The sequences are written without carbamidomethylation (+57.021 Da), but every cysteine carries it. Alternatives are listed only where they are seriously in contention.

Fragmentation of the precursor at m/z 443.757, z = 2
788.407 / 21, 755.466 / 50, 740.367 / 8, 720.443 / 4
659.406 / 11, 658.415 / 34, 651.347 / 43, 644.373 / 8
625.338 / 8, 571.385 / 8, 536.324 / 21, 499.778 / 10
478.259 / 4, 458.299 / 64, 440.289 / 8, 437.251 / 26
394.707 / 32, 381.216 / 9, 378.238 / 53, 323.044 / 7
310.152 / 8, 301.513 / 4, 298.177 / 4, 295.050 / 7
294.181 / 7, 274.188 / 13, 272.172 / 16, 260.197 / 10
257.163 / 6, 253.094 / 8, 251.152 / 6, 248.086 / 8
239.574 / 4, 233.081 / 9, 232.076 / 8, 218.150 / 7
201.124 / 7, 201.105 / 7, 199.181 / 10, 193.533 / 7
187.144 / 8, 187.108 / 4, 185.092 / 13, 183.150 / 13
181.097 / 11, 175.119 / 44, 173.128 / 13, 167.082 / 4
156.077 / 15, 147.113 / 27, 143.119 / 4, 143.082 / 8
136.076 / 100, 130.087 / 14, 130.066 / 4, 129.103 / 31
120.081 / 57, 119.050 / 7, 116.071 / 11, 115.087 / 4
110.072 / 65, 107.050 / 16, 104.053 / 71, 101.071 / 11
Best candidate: MPSLTPLK (70%) / MPSIPTLK (20%)
Assigned peaks for the first candidate: imm M (104.053), y1-H2O (129.103), y1-NH3 (130.087), y1 (147.113), a2 (201.105), y2 (260.197), internal-PSL (298.177), y7++ (378.238), y4-H2O (440.289), y4 (458.299), y5 (571.385), y6 (658.415), y7 (755.466)

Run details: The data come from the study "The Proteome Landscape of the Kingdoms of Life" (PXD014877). Conditions of this sample: organism: Gallus gallus; fraction: high-pH fraction 7. The digestion used trypsin. MS2 spectra: HCD, acquired on Q Exactive.